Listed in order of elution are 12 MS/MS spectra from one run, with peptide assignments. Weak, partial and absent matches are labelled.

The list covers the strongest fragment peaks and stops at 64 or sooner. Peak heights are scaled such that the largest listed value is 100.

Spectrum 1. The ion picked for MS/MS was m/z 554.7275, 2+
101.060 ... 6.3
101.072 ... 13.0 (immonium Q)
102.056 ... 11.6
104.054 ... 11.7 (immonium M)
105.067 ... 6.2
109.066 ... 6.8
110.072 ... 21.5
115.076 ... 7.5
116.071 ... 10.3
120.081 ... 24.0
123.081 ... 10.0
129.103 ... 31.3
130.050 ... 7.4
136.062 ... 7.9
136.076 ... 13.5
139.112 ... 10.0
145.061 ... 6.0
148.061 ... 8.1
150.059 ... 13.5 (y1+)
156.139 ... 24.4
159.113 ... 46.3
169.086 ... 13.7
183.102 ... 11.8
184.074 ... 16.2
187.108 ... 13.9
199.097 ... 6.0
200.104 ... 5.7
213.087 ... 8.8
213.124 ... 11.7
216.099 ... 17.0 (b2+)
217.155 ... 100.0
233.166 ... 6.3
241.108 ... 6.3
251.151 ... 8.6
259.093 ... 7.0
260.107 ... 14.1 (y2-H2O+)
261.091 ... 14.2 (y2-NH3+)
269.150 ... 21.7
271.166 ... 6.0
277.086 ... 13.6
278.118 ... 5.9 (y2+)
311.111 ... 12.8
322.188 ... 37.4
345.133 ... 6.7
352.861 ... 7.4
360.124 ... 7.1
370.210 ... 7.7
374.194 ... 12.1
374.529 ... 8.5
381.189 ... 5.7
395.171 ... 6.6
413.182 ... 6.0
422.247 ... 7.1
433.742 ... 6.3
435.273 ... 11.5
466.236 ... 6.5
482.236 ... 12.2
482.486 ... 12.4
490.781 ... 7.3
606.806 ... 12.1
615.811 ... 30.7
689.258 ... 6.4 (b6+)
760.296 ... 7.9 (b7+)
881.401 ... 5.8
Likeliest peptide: SQNPDM[Oxidation]AAQM (prob. 0.90)
Precursor mass error: +7.2 ppm; Backbone bonds with an ion: 5 of 9

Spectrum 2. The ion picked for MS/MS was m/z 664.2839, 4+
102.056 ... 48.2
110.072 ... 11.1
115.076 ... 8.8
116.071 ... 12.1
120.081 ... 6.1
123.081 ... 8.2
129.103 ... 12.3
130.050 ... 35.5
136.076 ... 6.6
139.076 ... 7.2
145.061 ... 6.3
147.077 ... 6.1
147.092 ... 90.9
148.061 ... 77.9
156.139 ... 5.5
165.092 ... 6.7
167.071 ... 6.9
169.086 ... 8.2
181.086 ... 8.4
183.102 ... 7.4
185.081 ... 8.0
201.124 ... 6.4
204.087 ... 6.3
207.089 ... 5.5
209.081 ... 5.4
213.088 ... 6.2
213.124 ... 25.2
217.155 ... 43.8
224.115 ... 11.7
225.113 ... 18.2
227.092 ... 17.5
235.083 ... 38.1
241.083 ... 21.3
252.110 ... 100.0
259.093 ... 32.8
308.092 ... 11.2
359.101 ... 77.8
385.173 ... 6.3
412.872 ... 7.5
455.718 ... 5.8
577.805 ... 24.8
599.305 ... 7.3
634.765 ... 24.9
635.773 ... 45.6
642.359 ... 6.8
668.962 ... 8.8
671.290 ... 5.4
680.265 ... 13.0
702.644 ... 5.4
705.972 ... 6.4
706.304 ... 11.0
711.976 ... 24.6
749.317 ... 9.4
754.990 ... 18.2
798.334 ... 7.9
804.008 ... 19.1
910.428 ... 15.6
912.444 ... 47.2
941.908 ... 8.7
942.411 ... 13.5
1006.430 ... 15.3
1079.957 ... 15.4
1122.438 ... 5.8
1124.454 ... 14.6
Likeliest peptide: no confident match

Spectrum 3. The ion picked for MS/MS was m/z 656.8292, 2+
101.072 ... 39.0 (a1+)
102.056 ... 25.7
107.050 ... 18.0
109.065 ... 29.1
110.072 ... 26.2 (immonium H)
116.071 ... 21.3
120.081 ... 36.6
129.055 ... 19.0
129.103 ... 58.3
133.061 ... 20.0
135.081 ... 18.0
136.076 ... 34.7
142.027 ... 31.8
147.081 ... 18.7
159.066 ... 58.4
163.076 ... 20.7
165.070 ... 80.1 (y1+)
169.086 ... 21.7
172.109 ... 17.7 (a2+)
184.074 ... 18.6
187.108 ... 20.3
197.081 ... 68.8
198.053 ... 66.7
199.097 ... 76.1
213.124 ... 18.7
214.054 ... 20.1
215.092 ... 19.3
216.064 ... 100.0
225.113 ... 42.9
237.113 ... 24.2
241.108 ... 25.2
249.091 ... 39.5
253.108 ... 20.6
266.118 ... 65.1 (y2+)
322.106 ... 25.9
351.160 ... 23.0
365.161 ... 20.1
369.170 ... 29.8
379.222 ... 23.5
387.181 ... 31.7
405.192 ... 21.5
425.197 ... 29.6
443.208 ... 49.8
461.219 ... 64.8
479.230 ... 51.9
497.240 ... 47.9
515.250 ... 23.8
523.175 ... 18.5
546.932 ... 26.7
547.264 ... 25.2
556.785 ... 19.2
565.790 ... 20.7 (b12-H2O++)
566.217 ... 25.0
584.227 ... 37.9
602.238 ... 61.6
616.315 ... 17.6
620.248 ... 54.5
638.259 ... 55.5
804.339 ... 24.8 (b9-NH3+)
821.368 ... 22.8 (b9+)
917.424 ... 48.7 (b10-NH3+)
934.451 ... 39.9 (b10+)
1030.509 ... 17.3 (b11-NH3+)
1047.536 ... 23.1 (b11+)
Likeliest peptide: QANGNHAAGILTM[Oxidation]-[Amidated] (prob. 0.90)
Precursor mass error: +6.5 ppm; Backbone bonds with an ion: 4 of 12

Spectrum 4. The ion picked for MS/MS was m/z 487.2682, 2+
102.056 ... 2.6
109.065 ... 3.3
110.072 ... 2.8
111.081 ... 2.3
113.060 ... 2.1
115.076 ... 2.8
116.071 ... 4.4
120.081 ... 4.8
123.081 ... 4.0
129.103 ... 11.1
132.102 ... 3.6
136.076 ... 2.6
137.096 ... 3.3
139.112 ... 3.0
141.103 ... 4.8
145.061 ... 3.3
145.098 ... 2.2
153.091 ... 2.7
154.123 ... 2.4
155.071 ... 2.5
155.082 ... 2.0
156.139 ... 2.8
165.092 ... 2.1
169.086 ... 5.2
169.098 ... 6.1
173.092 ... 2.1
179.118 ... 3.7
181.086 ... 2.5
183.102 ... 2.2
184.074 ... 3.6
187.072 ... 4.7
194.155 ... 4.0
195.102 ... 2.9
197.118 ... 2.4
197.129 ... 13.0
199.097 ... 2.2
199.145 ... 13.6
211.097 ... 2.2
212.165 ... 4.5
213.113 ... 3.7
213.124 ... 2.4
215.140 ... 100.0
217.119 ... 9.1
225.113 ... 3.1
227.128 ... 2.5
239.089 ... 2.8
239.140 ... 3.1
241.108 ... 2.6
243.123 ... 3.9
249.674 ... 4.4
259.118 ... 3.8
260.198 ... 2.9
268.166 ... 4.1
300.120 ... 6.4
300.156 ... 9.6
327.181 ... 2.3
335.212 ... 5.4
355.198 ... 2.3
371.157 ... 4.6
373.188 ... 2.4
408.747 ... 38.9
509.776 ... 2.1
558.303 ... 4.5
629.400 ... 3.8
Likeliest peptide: no peptide assigned

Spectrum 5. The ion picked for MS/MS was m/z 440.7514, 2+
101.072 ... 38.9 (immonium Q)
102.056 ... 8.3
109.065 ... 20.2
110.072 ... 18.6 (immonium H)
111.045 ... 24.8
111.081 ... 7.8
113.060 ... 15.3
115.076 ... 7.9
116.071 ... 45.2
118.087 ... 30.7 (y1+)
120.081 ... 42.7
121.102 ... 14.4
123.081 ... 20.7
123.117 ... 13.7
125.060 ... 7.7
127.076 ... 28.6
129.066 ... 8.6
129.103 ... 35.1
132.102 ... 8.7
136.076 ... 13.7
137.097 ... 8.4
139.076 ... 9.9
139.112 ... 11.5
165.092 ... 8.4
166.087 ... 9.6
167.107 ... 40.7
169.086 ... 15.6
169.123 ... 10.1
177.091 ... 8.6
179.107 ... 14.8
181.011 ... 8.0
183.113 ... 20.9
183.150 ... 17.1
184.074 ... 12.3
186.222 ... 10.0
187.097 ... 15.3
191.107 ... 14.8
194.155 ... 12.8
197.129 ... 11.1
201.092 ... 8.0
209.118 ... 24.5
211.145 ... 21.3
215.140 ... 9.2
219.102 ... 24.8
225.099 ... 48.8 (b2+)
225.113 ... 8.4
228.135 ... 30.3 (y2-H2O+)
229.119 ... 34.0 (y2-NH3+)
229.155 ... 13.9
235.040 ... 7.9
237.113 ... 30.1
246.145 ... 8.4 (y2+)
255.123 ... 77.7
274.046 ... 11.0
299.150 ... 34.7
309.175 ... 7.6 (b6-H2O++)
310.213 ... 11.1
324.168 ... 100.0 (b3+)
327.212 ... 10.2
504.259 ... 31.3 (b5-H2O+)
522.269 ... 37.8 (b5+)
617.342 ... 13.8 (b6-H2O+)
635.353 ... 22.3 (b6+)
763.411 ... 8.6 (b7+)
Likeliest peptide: SHVPTLQV (prob. 0.90)
Precursor mass error: +7.7 ppm; Backbone bonds with an ion: 5 of 7

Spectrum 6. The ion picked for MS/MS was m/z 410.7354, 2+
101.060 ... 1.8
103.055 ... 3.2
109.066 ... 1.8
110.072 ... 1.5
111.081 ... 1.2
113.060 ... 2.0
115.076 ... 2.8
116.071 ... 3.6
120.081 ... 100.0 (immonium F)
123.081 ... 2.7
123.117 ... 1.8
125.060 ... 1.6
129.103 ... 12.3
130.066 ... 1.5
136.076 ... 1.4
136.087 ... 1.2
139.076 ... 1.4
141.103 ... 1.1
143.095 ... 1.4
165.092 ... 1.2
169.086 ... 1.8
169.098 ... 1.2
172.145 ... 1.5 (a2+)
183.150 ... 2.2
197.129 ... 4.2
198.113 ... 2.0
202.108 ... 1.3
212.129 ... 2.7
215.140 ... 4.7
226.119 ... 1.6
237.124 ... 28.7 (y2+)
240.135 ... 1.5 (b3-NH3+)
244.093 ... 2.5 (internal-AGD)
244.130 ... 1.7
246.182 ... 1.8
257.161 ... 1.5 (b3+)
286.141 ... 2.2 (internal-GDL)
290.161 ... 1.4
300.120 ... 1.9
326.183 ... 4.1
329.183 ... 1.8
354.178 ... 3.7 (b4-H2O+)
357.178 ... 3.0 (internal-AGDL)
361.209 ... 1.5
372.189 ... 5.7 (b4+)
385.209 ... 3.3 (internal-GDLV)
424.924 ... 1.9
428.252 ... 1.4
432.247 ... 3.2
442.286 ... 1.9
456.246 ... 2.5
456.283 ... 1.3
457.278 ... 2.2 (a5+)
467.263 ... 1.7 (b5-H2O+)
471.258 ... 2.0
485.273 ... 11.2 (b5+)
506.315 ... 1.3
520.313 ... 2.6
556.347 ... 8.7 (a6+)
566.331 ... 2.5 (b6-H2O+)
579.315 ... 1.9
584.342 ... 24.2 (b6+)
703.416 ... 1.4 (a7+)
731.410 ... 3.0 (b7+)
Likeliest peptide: KAGDLVFA (prob. 0.90)
Precursor mass error: +8.8 ppm; Backbone bonds with an ion: 5 of 7

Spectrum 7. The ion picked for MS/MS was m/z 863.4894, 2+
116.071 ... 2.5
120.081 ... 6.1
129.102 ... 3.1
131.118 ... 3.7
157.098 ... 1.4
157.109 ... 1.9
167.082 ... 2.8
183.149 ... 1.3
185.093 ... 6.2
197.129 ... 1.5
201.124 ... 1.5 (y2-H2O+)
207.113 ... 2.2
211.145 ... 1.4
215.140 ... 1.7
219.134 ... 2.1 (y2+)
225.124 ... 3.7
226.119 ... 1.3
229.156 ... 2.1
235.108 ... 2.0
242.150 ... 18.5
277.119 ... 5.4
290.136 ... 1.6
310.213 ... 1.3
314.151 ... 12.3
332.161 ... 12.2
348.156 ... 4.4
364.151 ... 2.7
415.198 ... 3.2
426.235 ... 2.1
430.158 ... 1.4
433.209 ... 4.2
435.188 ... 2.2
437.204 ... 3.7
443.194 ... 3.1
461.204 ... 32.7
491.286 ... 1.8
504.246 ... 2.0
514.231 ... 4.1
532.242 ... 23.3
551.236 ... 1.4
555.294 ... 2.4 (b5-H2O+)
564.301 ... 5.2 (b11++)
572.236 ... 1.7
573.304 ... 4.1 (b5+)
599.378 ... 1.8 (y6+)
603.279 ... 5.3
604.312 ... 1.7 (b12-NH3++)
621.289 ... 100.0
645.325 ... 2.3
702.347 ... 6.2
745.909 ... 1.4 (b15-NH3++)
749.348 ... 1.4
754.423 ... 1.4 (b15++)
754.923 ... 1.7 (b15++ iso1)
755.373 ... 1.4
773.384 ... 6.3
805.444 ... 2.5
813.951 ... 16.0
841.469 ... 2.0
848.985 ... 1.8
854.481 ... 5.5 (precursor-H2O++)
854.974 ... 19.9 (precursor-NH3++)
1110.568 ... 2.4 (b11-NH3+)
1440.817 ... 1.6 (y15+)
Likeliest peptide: RESLSGQAAARPLVATV (prob. 0.90)
Precursor mass error: +6.3 ppm; Backbone bonds with an ion: 4 of 16

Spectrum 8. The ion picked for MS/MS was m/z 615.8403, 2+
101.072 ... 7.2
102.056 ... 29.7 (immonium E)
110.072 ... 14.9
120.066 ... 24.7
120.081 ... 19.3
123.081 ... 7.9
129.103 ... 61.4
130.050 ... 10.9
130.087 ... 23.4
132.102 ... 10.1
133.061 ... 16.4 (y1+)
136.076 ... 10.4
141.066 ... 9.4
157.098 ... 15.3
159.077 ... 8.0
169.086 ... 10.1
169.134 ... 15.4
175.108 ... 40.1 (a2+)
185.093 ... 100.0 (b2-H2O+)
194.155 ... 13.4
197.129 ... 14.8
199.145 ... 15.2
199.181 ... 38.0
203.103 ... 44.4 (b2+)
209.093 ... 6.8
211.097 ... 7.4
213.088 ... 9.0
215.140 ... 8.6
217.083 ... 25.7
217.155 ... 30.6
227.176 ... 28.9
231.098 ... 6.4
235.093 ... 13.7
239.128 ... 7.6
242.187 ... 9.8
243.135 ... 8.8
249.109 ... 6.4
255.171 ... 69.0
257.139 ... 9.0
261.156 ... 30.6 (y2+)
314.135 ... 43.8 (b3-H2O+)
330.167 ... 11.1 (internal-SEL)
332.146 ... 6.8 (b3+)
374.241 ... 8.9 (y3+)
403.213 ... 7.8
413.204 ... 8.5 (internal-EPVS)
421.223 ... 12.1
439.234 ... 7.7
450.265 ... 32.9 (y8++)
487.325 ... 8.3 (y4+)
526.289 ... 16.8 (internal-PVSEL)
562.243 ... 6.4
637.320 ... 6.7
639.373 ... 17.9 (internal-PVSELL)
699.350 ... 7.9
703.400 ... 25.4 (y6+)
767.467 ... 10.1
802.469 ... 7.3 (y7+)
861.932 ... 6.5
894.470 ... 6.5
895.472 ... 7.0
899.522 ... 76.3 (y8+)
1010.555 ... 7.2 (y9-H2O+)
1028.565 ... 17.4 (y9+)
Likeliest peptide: TTEPVSELLKN (prob. 0.90)
Precursor mass error: +12.8 ppm; Backbone bonds with an ion: 8 of 10

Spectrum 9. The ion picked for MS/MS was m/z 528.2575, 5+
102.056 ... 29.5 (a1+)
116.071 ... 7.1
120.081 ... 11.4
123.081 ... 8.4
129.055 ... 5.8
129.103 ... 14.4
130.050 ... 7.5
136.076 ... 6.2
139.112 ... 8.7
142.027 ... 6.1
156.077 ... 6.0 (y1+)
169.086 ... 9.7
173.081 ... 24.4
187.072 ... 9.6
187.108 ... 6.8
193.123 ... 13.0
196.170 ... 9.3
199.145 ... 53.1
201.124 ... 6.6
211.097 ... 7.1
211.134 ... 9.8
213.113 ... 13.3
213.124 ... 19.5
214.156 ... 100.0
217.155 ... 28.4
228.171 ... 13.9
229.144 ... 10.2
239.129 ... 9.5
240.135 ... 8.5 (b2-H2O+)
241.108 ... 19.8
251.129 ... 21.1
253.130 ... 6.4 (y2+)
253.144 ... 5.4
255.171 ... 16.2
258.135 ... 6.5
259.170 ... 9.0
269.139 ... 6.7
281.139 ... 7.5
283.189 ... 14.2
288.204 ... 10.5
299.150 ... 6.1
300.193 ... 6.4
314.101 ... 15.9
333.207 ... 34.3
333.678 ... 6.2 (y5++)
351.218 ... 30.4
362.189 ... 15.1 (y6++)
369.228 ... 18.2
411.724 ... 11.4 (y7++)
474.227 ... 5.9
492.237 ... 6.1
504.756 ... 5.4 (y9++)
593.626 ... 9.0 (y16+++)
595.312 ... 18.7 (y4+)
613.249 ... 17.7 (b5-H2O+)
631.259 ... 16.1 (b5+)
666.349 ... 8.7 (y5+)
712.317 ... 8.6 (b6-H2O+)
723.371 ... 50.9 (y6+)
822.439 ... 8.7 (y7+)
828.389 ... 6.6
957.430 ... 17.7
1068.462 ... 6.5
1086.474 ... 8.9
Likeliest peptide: EKEEDVEAEERGDLGEVGAWRPH (prob. 0.90)
Precursor mass error: +15.5 ppm; Backbone bonds with an ion: 9 of 22

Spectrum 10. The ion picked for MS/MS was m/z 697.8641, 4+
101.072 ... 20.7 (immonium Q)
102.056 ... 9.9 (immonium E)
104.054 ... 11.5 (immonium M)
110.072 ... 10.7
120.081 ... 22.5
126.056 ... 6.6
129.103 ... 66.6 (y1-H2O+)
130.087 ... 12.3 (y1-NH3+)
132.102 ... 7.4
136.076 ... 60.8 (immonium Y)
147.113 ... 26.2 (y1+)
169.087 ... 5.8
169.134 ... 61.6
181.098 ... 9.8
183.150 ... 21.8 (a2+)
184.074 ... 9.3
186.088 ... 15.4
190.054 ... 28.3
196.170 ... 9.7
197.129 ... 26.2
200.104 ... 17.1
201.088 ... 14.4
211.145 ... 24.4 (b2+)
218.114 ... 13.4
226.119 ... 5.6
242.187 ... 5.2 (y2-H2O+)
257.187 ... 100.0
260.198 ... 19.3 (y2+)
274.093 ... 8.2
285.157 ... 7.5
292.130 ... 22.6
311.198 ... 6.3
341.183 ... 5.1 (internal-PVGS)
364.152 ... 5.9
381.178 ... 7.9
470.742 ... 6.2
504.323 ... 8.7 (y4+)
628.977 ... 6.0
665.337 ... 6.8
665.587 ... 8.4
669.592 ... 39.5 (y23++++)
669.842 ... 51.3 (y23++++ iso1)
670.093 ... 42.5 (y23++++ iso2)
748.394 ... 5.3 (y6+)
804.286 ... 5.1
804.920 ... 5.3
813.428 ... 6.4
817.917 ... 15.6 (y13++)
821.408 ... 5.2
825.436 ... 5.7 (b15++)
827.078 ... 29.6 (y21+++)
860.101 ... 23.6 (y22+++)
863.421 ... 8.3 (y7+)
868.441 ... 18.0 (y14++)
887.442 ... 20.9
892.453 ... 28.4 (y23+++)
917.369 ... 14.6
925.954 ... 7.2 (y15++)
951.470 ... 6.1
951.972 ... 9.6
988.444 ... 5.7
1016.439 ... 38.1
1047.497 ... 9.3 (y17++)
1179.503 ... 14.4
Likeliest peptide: IPVGSLKNEDTPNRQYLDEDMLLK (prob. 0.99)
Precursor mass error: +5.7 ppm; Backbone bonds with an ion: 13 of 23

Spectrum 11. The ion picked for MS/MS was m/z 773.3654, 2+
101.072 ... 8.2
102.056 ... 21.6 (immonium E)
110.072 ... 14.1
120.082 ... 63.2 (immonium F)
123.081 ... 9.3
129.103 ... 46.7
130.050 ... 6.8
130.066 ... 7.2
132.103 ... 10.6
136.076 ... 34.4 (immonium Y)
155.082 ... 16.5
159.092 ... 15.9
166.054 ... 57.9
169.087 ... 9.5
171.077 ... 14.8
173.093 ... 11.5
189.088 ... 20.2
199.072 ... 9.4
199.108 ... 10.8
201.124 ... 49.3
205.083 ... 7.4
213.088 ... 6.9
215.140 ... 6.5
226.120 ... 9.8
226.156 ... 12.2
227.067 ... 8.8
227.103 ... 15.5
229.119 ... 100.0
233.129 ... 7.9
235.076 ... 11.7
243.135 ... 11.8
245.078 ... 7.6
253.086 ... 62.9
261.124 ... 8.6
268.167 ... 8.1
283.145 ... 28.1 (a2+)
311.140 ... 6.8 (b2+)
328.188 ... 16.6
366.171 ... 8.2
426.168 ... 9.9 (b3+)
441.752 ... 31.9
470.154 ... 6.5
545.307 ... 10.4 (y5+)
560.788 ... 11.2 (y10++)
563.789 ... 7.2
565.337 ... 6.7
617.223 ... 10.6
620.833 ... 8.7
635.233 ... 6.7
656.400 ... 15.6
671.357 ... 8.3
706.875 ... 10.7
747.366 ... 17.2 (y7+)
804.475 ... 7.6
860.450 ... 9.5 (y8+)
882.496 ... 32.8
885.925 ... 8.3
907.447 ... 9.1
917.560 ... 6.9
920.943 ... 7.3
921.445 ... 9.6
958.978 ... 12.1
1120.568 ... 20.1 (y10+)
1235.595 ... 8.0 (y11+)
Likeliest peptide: FYDPYLSDGIERA (prob. 0.85)
Precursor mass error: +1.0 ppm; Backbone bonds with an ion: 5 of 12

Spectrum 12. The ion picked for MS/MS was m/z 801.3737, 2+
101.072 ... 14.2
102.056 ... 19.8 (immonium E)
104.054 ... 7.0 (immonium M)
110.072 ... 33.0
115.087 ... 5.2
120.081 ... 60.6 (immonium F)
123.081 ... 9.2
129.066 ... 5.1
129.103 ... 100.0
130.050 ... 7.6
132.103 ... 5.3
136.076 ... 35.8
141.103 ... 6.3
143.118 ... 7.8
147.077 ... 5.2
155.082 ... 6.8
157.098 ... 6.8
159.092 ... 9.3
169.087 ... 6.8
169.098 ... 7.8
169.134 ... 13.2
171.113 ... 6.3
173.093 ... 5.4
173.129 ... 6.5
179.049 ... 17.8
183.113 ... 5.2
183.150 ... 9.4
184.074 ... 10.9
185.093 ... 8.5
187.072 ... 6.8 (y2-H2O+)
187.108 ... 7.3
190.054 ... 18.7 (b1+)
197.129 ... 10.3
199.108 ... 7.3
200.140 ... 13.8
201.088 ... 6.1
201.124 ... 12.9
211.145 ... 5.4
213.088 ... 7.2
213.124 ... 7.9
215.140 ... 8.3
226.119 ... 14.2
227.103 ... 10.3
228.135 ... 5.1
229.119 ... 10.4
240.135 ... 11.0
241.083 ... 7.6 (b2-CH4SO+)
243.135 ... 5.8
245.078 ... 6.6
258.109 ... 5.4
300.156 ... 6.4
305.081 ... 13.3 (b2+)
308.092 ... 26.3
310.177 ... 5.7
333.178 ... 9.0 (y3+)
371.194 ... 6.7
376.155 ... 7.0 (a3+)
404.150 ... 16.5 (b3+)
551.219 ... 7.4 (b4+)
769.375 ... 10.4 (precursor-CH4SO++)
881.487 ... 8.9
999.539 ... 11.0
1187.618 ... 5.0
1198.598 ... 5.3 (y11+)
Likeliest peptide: [Acetyl]-M[Oxidation]DVFMKGLSMAKEG (prob. 0.90)
Precursor mass error: +1.8 ppm; Backbone bonds with an ion: 5 of 13

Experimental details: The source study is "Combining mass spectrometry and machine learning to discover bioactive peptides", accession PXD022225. The sample under study is from Mus musculus. Recorded for this sample: material: brain; strain: C57BL/KS; genotype: Lepr db/+; health: lean control; time: age 15 weeks. Protease: none. Tandem mass spectra were obtained by HCD.